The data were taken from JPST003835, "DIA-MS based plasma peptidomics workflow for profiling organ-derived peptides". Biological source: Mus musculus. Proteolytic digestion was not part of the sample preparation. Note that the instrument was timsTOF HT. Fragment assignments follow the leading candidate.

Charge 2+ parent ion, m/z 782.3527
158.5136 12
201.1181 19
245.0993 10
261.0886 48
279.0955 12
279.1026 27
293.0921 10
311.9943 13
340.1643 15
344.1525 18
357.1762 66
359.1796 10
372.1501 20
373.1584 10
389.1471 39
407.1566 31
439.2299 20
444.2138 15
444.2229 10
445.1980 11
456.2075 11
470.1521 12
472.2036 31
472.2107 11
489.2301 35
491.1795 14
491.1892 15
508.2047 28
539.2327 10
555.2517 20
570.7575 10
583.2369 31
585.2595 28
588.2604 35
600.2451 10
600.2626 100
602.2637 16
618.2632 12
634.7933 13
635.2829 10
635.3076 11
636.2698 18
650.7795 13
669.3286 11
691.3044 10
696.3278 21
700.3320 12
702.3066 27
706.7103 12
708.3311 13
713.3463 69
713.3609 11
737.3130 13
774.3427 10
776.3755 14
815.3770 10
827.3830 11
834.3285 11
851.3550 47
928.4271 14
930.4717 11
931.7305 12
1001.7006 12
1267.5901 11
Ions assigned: 261.09: y2-H2O+, 279.10: y2+, 357.18: b3+, 372.15: internal QDQ, 389.15: y3-H2O+, 407.16: y3+, 472.20: b4+, 491.18: y4-NH3+, 508.20: y4+, 583.24: b5-NH3+, 600.26: b5+, 618.26: y5-H2O+, 636.27: y5+, 696.33: b6-NH3+, 713.35: b6+, 737.31: y6+, 827.38: b7+, 834.33: y7-NH3+, 851.36: y7+, 928.43: b8+, 1267.59: b11-H2O+
Sequence: DLQDQINTQTQEM - very high
Mods: none; Chemical formula: C62H102N18O27S; Monoisotopic mass: 1562.6883 Da; Precursor error: +1.7 ppm; Explained intensity: 52%; Cleavages seen: 9 of 12; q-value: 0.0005; Observed mass: 1562.691 Da; Stretches of unproven order: D1-Q3, E12-M13